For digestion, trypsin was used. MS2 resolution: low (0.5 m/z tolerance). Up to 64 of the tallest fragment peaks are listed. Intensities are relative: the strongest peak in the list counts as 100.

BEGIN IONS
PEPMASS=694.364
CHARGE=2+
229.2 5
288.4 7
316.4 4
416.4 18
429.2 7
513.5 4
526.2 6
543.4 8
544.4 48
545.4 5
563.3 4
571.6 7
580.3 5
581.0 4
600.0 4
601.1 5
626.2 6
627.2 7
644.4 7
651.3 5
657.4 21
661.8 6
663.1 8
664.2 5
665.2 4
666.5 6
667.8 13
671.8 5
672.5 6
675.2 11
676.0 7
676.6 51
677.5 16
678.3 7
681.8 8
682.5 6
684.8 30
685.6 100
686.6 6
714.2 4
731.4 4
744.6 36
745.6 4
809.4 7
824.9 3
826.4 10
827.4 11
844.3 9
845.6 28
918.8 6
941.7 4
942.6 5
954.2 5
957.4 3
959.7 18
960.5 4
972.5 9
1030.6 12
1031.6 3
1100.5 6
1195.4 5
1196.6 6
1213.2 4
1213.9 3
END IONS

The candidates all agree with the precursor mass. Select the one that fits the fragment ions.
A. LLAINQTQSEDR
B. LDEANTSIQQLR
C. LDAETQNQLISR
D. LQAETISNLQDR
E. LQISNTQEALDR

B

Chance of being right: 99%
Explained peaks: y2 288.4, y3 416.4, y4 544.4, y5 657.4, y6 744.6, y7 845.6, y8 959.7, y9 1030.6, b2 229.2, b4 429.2, b5 543.4, b6 644.4, b7 731.4, b8 844.3, b9 972.5, y8-H2O 941.7, y8-NH3 942.6, b5-NH3 526.2, b6-H2O 626.2, b8-H2O 826.4, b8-NH3 827.4, b11-NH3 1196.6, p-H2O^2 685.6, y4 iso1 545.4, y6 iso1 745.6, y8 iso1 960.5, y9 iso1 1031.6